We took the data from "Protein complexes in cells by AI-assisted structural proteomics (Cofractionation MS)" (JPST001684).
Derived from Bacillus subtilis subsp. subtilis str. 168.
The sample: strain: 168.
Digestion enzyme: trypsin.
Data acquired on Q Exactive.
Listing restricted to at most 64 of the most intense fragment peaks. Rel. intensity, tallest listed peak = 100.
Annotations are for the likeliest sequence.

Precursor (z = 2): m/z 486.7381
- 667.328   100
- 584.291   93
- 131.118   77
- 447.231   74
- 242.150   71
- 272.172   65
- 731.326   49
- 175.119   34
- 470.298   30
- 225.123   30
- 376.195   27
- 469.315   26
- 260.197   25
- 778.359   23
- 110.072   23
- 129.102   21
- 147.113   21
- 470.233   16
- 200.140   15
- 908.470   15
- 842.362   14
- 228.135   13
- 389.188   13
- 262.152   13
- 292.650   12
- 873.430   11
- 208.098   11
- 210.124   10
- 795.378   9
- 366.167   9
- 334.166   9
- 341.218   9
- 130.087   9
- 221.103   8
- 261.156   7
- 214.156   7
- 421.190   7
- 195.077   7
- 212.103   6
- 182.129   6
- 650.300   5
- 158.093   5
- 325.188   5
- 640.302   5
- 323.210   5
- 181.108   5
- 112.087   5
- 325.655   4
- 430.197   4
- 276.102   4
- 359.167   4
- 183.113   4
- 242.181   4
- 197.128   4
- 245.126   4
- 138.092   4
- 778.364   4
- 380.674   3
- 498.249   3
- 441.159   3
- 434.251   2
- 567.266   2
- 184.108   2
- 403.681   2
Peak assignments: immonium H = 110.072 | immonium R-NH3 = 112.087 | y1-NH3 = 158.093 | y1 = 175.119 | a2 = 214.156 | b2-NH3 = 225.123 | b2 = 242.150 | y2-NH3 = 245.126 | y2 = 262.152 | internal QM(ox) = 276.102 | y5 2+ = 292.650 | b3-CH4SO = 325.188 | y6-CH4SO 2+ = 334.166 | y3-NH3 = 359.167 | y6 2+ = 366.167 | y3 = 376.195 | b3 = 389.188 | y7-H2O 2+ = 421.190 | y7 2+ = 430.197 | y4 = 447.231 | y5-NH3 = 567.266 | y5 = 584.291 | y6-CH4SO = 667.328 | y6 = 731.326 | y7-NH3 = 842.362
Proposed peptide: LQM(ox)HANSR
How sure: 0.99
PTMs: oxidation on M3; Chemical formula: C38H65N15O13S; Bonds covered: 7 of 7; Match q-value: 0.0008; Source protein: Elongation factor G (fusA, P80868); Species: Bacillus subtilis; Specificity: one end was not made by the enzyme